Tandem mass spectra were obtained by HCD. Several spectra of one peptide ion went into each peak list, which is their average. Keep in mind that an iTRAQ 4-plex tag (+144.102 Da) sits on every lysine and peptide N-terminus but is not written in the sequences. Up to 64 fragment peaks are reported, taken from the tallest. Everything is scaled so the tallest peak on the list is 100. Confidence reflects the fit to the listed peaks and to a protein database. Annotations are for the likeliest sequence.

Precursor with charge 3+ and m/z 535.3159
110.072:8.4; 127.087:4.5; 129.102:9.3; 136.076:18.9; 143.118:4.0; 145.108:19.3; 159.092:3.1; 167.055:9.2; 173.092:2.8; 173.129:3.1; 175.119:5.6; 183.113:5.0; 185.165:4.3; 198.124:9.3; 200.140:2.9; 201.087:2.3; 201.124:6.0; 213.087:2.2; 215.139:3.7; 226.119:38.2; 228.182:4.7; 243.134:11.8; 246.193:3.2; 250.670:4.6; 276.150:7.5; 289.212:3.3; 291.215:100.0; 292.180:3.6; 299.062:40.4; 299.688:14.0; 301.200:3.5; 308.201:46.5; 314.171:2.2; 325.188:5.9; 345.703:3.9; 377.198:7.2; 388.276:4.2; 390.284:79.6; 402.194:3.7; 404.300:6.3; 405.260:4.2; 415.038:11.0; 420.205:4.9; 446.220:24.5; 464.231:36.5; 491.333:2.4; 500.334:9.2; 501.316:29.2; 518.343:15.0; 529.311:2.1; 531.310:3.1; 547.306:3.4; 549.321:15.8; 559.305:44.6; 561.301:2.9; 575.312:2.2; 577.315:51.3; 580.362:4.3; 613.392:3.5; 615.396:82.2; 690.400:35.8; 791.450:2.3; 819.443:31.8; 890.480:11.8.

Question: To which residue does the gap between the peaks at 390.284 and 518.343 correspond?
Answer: The observed gap, 128.059, agrees with the residue mass of glutamine (Q), 128.059.

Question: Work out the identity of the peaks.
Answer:
mz,ion
145.108,cleaved tag
173.092,int EA-CO
173.129,int SI-CO
183.113,int SI-H2O
198.124,int PQ-CO
201.087,int EA
201.124,int SI
215.139,int LE-CO
226.119,int PQ
243.134,int LE
276.150,b_1
291.215,y_1
299.688,y_4-NH3²⁺
308.201,y_4²⁺
314.171,int LEA
325.188,int VPQ
377.198,b_2
390.284,y_2
446.220,b_3-H2O
464.231,b_3
500.334,y_3-H2O
501.316,y_3-NH3
518.343,y_3
529.311,p-H2O³⁺
549.321,a_4
559.305,b_4-H2O
577.315,b_4
615.396,y_4
690.400,b_5
791.450,a_6
819.443,b_6
890.480,b_7

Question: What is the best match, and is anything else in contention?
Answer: MTSILEAVPQVK, probability 0.99

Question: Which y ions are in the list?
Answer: y1, y2, y3 and y4.

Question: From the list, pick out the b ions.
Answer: b1, b2, b3, b4, b5, b6 and b7.